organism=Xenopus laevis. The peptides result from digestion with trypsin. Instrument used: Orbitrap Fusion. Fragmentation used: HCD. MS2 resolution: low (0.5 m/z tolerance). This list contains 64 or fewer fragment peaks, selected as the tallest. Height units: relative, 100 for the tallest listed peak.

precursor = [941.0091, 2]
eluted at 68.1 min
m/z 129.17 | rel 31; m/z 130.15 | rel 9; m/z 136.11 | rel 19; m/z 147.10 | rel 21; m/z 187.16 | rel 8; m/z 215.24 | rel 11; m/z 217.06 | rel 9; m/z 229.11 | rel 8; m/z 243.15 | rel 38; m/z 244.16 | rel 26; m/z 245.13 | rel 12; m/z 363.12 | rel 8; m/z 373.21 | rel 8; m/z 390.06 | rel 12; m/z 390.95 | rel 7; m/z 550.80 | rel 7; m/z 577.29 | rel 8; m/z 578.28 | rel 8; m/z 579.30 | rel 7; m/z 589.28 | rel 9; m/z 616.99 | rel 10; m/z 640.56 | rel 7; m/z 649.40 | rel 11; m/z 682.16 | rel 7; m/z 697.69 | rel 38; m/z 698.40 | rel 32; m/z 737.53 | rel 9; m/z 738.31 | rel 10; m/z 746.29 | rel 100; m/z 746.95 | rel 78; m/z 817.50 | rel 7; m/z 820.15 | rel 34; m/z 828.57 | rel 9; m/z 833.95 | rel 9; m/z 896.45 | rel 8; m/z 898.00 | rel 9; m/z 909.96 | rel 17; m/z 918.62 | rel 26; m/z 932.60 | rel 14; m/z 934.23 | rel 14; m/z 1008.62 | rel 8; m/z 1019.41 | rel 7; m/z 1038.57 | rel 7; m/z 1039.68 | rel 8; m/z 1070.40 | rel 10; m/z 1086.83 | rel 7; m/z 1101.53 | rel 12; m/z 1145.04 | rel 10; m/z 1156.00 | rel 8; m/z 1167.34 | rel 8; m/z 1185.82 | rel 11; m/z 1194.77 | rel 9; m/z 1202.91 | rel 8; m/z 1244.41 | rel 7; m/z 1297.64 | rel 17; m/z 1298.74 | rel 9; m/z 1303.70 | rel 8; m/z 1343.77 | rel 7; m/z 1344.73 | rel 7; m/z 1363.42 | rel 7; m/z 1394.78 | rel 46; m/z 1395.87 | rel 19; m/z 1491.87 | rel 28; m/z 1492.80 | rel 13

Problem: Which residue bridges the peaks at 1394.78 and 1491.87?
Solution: The spacing comes out at 97.09. That corresponds to proline (P), residue mass 97.05.

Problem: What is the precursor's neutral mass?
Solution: 1880.004 Da = 2 × (m/z − 1.00728).

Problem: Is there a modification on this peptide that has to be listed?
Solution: No, there is none to report.

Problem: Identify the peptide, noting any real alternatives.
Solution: IEFPPPNEEARLDILK (prob. 0.99)

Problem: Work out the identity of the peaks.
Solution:
* 129.17 = y1-H2O
* 147.10 = y1
* 215.24 = a2
* 243.15 = b2
* 373.21 = y3
* 390.06 = b3
* 649.40 = y11 2+
* 697.69 = y12 2+ or b12 2+
* 737.53 = y13-H2O 2+
* 746.29 = y13 2+
* 820.15 = y14 2+
* 828.57 = y7
* 896.45 = a8
* 1297.64 = y11
* 1298.74 = y11 iso1
* 1394.78 = y12
* 1395.87 = y12 iso1
* 1491.87 = y13
* 1492.80 = y13 iso1

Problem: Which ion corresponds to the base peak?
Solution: m/z 746.29 = y13 2+; the last 13 residues (PPPNEEARLDILK), charge 2+.

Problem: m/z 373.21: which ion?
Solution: The ion at m/z 373.21 is y3, corresponding to the last 3 residues (ILK), charge 1+.

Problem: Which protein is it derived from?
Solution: 26S proteasome regulatory subunit 8 (psmc5, P46470), residues 309 to 324; it is shared, with other genes numbering 3.

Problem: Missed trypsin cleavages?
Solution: 1, namely after R11.